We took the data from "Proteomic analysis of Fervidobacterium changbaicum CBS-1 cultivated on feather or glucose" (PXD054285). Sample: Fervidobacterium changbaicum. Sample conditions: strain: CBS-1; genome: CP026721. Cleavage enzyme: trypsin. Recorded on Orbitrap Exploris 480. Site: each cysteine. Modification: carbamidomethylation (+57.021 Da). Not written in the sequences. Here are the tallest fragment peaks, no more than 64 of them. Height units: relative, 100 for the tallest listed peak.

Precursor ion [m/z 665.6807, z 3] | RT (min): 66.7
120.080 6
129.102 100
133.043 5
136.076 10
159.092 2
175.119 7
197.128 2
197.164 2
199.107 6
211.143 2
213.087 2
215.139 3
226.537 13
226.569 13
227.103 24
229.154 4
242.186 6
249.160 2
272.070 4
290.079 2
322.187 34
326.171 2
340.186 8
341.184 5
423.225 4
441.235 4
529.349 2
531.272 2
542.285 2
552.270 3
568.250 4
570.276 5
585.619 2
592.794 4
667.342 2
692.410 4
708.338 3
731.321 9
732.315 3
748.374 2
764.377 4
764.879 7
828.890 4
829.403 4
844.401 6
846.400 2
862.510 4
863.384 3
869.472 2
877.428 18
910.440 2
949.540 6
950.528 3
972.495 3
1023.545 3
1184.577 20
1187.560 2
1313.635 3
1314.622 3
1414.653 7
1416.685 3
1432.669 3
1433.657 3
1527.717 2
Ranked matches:
1. IKPEITEPDKLYMDFR (0.99)
Mods: none
Elemental formula: C91H143N21O27S
Monoisotopic mass: 1994.0183 Da
Precursor mass error: +1.0 ppm
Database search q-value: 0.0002
Source protein: Uncharacterized protein (CBS1_04960, A0ABX5QRW9)
Protein's organism: Fervidobacterium changbaicum
Observed mass: 1994.020 Da
Annotated peaks:
F immonium	120.080
Y immonium	136.076
y1	175.119
b2	242.186
y2	322.187
int(PEI)	340.186
int(PDK)	341.184
int(PEIT)	441.235
y4	568.250
int(PEITE)	570.276
y9++	592.794
y5	731.321
int(PDKLYM)	748.374
y12++	764.377
y12++ iso1	764.879
y13++	828.890
y6	844.401
y14++	877.428
y7	972.495
b9	1023.545
y9	1184.577
y10	1313.635
y11	1414.653